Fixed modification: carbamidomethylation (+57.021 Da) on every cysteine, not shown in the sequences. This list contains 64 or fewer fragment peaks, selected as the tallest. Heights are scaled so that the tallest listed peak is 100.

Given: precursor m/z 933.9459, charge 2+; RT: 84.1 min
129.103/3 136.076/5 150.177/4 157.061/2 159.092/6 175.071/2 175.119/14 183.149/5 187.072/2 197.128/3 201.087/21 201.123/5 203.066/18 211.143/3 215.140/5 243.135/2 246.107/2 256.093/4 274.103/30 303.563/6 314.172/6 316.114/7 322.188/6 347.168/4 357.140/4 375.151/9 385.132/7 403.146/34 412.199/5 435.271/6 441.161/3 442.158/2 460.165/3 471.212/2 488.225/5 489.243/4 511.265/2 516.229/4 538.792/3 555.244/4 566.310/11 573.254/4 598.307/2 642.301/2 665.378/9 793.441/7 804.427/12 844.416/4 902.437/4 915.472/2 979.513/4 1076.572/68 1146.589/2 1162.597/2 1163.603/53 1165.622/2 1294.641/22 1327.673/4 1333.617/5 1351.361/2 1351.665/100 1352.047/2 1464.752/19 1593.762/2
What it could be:
1. SDAEIGMSPWQVMLFR (0.99)
PTMs: none; Formula: C83H127N21O24S2; Error: -1.7 ppm; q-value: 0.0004; Protein: Prothrombin (F2, P00734); Residues: 368-383; Termini: one end was not made by the enzyme; Residues the ladder does not order: S1-D2
Fragment ions: 175.119 y1 | 322.188 y2 | 435.271 y3 | 566.310 y4 | 665.378 y5 | 793.441 y6 | 979.513 y7 | 1076.572 y8 | 538.792 y8(2+) | 1163.603 y9 | 1294.641 y10 | 1351.665 y11 | 1464.752 y12 | 203.066 b2 | 274.103 b3 | 403.146 b4 | 516.229 b5 | 573.254 b6 | 1146.589 y9-17 | 256.093 b3-18 | 385.132 b4-18 | 555.244 b6-18 | 175.071 a2 | 246.107 a3 | 375.151 a4 | 187.072 internal DA | 201.087 internal AE | 215.140 internal EI-28 | 243.135 internal EI | 314.172 internal AEI | 316.114 internal DAE | 412.199 internal PWQ | 511.265 internal PWQV | 159.092 imm(W)

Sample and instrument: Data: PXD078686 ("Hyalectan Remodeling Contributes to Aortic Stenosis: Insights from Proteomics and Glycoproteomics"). The sample was prepared from Homo sapiens. Sample details: material: aortic valve leaflet; extract: 4 M guanidine hydrochloride extract (core matrisome), deglycosylated. Proteins were digested with trypsin. Instrument = Q Exactive HF; fragmentation = HCD.